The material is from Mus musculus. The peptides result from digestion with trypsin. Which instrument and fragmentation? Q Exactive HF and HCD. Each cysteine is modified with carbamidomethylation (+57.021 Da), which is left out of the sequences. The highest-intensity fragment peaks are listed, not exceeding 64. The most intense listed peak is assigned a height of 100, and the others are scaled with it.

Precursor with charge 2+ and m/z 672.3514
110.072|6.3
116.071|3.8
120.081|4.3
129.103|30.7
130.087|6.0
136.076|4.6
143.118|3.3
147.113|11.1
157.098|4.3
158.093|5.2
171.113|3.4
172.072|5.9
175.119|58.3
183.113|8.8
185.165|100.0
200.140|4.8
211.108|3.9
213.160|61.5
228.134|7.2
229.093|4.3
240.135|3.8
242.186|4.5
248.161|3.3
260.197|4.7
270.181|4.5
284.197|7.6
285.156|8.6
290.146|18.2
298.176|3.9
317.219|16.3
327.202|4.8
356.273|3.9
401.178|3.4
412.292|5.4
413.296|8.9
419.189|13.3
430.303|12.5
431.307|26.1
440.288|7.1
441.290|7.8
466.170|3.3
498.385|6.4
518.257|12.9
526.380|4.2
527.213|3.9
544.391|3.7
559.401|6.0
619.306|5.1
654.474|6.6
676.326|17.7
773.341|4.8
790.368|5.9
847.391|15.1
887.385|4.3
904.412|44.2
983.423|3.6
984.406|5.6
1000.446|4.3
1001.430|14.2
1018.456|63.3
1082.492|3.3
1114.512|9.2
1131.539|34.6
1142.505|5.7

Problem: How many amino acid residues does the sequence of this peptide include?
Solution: Residues: 13.

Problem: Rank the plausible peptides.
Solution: LVINGGNGTVEDR [99%]

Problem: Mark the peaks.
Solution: 158.093 is y1-NH3, 172.072 is int. NG, 175.119 is y1, 185.165 is a2, 200.140 is int. IN-CO, 213.160 is b2, 228.134 is int. IN, 229.093 is int. NGG, 285.156 is int. ING, 290.146 is y2, 327.202 is int. VIN, 401.178 is y3-H2O, 412.292 is a4, 419.189 is y3, 440.288 is b4, 518.257 is y4, 619.306 is y5, 676.326 is y6, 773.341 is y7-NH3, 790.368 is y7, 847.391 is y8, 887.385 is y9-NH3, 904.412 is y9, 1000.446 is y10-H2O, 1001.430 is y10-NH3, 1018.456 is y10, 1114.512 is y11-NH3, 1131.539 is y11

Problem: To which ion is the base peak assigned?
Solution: The ion a2 gives the peak at m/z 185.165; it corresponds to the first 2 residues (LV), charge 1+, minus CO.

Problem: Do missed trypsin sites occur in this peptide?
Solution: None present.

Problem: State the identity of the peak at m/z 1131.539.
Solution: The peak at m/z 1131.539 is y11: the last 11 residues (INGGNGTVEDR), charge 1+.